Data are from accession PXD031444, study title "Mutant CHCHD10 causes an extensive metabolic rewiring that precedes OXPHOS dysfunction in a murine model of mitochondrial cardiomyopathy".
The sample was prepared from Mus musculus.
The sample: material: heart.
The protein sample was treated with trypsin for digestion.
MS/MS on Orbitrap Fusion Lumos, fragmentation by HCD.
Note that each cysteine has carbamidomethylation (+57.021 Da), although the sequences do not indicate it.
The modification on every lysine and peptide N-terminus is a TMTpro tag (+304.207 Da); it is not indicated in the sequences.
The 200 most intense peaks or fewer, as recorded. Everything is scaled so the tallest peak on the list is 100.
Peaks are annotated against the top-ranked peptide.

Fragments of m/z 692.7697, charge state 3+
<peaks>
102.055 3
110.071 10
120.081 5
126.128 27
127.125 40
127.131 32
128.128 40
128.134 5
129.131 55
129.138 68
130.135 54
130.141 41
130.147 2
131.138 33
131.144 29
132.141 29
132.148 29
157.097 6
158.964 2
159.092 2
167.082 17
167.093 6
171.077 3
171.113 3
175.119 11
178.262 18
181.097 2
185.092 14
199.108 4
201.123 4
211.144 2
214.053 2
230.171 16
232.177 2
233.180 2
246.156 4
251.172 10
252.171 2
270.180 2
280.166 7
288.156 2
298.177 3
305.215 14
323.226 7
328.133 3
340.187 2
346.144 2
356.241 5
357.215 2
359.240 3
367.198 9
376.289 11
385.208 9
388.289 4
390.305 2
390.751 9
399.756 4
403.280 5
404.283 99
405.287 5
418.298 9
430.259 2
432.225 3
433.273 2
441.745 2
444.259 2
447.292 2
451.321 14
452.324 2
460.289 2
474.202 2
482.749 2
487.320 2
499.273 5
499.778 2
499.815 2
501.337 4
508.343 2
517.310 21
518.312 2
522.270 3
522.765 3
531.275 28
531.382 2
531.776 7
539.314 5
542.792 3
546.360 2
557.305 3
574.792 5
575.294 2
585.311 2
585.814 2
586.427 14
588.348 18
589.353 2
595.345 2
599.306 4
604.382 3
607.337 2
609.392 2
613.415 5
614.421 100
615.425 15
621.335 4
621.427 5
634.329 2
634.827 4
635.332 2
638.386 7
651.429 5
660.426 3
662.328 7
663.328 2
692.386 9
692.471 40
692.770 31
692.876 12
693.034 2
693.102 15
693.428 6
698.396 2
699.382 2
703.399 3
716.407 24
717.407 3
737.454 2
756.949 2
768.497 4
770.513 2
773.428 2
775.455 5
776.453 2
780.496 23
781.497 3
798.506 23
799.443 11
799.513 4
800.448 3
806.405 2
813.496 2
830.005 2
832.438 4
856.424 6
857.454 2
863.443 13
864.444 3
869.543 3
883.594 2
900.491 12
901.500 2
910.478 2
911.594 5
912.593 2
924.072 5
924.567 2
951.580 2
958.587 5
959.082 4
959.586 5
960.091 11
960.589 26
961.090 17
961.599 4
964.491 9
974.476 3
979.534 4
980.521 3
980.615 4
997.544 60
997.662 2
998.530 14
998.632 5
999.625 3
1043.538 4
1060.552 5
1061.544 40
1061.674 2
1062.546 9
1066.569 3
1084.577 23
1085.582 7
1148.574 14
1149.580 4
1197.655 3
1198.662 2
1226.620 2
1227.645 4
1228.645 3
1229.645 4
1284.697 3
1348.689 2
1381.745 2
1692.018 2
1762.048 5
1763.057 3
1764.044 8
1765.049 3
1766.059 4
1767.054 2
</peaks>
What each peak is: y1 at 451.321 | y3 at 621.427 | y4 at 768.497 | y5 at 869.543 | y6^2+ at 651.429 | y9^2+ at 830.005 | b1 at 418.298 | b2 at 531.382 | b3 at 660.426 | b4 at 775.455 | b5^2+ at 604.382 | b8^2+ at 756.949 | b9^2+ at 813.496 | a1 at 390.305 | parent^3+ at 692.770 | imm. E at 102.055 | imm. F at 120.081 | cleaved tag at 305.215 | reporter ion at 126.128 | reporter ion at 127.125 | reporter ion at 127.131 | reporter ion at 128.128 | reporter ion at 128.134 | reporter ion at 129.131 | reporter ion at 129.138 | reporter ion at 130.135 | reporter ion at 130.141 | reporter ion at 130.147 | reporter ion at 131.138 | reporter ion at 131.144 | reporter ion at 132.141 | reporter ion at 132.148 | y1 isotope at 452.324 | parent^3+ isotope at 693.102 | b4 isotope at 776.453
Peptide matches:
1) IIEDKTFGLK (confidence 90%)
Mods: only the fixed ones
Elemental formula: C78[13C]21H165N15[15N]6O25
Theoretical neutral mass: 2075.2812 Da
Mass error: +2.9 ppm
Share of listed intensity explained: 33%
Protein: Zinc finger CCCH domain-containing protein 15 (Zc3h15, Q3TIV5)
Organism: Mus musculus
Order taken from the database: none